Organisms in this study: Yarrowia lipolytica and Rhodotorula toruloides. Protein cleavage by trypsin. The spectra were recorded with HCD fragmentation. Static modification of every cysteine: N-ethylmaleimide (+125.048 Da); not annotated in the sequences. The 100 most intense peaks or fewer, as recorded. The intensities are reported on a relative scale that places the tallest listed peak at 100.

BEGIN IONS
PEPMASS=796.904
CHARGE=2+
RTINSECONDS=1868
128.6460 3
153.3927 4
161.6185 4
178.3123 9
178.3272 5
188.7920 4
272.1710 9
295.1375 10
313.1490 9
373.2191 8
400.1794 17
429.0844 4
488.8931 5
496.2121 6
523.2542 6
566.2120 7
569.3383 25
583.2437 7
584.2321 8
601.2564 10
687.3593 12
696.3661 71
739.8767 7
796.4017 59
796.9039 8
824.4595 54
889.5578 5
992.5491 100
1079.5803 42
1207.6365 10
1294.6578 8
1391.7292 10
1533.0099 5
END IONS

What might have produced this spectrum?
{"NSPSQSPAPGTPVTPR": "firm"}

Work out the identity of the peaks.
272.1710 y2, 373.2191 y3, 569.3383 y5, 824.4595 y8, 992.5491 y10, 1079.5803 y11, 1207.6365 y12, 1391.7292 y14, 696.3661 y14++, 739.8767 y15++, 601.2564 b6, 687.3593 y14-H2O++, 496.2121 b5-H2O, 583.2437 b6-H2O, 584.2321 b6-NH3, 796.9039 p++, 295.1375 internal-PSQ-H2O, 313.1490 internal-PSQ, 400.1794 internal-SPSQ

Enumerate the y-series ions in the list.
y2, y3, y5, y8, y10, y11, y12, y14 and y15.

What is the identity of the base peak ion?
The ion y10 gives the peak at m/z 992.5491; it corresponds to the last 10 residues (PAPGTPVTPR), charge 1+.

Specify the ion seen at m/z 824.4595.
That's y8 at m/z 824.4595, in other words the last 8 residues (PGTPVTPR), charge 1+.

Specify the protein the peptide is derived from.
aspartate kinase (RHTO0S_10e05798g, A0A061B704, Rhodotorula toruloides), residues 93 to 108 (not unique: other genes encoding it, 1).